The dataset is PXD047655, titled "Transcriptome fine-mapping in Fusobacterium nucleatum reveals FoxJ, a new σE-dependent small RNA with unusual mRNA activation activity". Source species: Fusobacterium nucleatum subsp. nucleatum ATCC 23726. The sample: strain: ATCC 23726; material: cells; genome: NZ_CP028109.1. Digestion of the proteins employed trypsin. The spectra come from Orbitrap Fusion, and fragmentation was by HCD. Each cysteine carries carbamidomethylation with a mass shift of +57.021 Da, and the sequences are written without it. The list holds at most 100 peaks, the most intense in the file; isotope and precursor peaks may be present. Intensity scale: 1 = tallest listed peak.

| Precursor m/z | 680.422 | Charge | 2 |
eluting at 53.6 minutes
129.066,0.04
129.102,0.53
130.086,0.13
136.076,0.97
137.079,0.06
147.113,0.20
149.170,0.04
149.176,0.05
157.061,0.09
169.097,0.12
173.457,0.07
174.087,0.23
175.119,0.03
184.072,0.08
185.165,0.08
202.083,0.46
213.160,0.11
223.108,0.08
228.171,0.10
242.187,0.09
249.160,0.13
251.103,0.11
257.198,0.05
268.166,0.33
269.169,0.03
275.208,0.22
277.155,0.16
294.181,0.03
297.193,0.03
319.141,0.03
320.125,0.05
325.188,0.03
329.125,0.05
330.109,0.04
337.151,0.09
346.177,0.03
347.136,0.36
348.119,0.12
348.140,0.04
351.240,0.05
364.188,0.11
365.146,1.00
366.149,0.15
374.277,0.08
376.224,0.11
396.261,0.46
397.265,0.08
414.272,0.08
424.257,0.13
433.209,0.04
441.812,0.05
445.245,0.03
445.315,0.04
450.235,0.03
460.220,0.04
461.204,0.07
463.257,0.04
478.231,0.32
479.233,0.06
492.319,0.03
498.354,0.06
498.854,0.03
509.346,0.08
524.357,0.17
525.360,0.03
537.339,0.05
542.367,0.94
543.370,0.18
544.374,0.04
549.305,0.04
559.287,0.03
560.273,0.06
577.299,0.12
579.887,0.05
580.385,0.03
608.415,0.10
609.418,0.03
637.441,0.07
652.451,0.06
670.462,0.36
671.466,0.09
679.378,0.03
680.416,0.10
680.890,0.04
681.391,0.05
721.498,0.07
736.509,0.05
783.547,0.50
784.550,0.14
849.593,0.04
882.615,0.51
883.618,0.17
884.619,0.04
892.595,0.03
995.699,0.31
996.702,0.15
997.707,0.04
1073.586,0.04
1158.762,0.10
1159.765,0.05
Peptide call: NSYLVIKPAVKK, 99%
Calculated mass: 1358.8286 Da
Source protein: Large ribosomal subunit protein uL3 (rplC, Q8RIF5)
Location: 197-208
Residues the ladder does not order: N1-S2
Peak identities: 129.102 = y1-H2O, 130.086 = y1-NH3, 136.076 = Imm-Y, 137.079 = Imm-Y 13C, 147.113 = y1, 169.097 = int PA, 174.087 = a2, 184.072 = b2-H2O, 185.165 = int LV-CO, 202.083 = b2, 213.160 = int LV, 223.108 = int SY-CO, 228.171 = int VK, 242.187 = int IK, 249.160 = int YL-CO, 251.103 = int SY, 257.198 = y2-H2O, 268.166 = int PAV, 269.169 = int PAV 13C, 275.208 = y2, 277.155 = int YL, 297.193 = int KPA, 337.151 = a3, 346.177 = int SYL-H2O, 347.136 = b3-H2O, 348.119 = b3-NH3, 348.140 = b3-H2O 13C, 364.188 = int SYL, 365.146 = b3, 366.149 = b3 13C, 374.277 = y3, 376.224 = int YLV, 396.261 = int KPAV, 397.265 = int KPAV 13C, 441.812 = y8++, 445.315 = y4, 450.235 = a4, 460.220 = b4-H2O, 461.204 = b4-NH3, 463.257 = int SYLV, 478.231 = b4, 479.233 = b4 13C, 498.354 = y9++, 498.854 = y9++ 13C, 542.367 = y5, 543.370 = y5 13C, 544.374 = y5 13C2, 549.305 = a5, 559.287 = b5-H2O, 560.273 = b5-NH3, 577.299 = b5, 579.887 = y10++, 580.385 = y10++ 13C, 670.462 = y6, 671.466 = y6 13C, 783.547 = y7, 784.550 = y7 13C, 882.615 = y8, 883.618 = y8 13C, 884.619 = y8 13C2, 995.699 = y9, 996.702 = y9 13C, 997.707 = y9 13C2, 1158.762 = y10, 1159.765 = y10 13C